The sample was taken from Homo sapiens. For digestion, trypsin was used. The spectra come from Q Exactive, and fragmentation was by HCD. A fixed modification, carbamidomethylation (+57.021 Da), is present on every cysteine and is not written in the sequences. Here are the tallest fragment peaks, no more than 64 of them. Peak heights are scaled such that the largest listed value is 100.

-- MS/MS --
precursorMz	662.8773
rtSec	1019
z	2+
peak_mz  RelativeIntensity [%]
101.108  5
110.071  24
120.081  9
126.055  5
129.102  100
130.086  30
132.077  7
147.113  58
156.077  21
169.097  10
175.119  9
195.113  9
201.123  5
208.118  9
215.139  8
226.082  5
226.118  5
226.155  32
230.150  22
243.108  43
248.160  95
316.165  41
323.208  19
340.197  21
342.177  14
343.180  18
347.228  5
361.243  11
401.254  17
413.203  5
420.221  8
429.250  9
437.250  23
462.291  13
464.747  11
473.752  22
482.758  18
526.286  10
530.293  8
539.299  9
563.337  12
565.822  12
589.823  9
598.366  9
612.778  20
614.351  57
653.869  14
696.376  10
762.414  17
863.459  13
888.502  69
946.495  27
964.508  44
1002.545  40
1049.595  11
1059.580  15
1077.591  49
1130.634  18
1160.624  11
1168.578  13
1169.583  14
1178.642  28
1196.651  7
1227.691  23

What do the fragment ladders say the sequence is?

The precursor at m/z 662.8773 with charge 2+ has a neutral mass of 1323.740 Da.

The y ladder begins at 19.018 (water plus a proton) and is read from the C-terminus:
y1 147.113: +128.095 = K
y2 248.160: +101.047 = T
y3 361.243: +113.083 = L/I
y4 462.291: +101.048 = T
y5 563.337: +101.046 = T
y(n) 888.502: +325.165 = a gap, not read here
y(n) 1002.545: +114.043 = N
y(n) 1130.634: +128.089 = K
y(n) 1227.691: +97.057 = P
End of the y ladder to MH+: 97.06 = P

b ladder, starting at 1.007 for a proton, read from the N-terminus:
b2 195.113: +194.106 = perhaps P + P
b3 323.208: +128.095 = K
b4 437.250: +114.042 = N
b(n) 762.414: +325.164 = a gap, not read here
b(n) 863.459: +101.045 = T
b(n) 964.508: +101.049 = T
b(n) 1077.591: +113.083 = L/I
b(n) 1178.642: +101.051 = T
Delta mass, final b ion to full peptide (MH+ minus water): 128.09 = K

Partial sequence: PPKN<325.164>TTLTK. Mass does not tell L from I, so L stands for either.

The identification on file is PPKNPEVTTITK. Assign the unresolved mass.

325.164 Da is PEV, whose residues add up to 325.164.
The whole peptide comes to 1323.740 Da, against 1323.740 measured.

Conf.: high
Ions assigned: 101.108 -> immonium K; 129.102 -> y1-H2O; 130.086 -> y1-NH3; 147.113 -> y1; 195.113 -> b2; 201.123 -> int. VT; 215.139 -> int. TI; 226.155 -> int. PK; 230.150 -> y2-H2O; 248.160 -> y2; 323.208 -> b3; 340.197 -> int. PKN; 361.243 -> y3; 420.221 -> b4-NH3; 437.250 -> b4; 462.291 -> y4; 473.752 -> b9-H2O^2; 482.758 -> b9^2; 530.293 -> b10-H2O^2; 539.299 -> b10^2; 563.337 -> y5; 565.822 -> y10^2; 589.823 -> b11^2; 614.351 -> y11^2; 653.869 -> p-H2O^2; 762.414 -> b7; 863.459 -> b8; 888.502 -> y8; 946.495 -> b9-H2O; 964.508 -> b9; 1002.545 -> y9; 1049.595 -> a10; 1059.580 -> b10-H2O; 1077.591 -> b10; 1130.634 -> y10; 1160.624 -> b11-H2O; 1178.642 -> b11; 1227.691 -> y11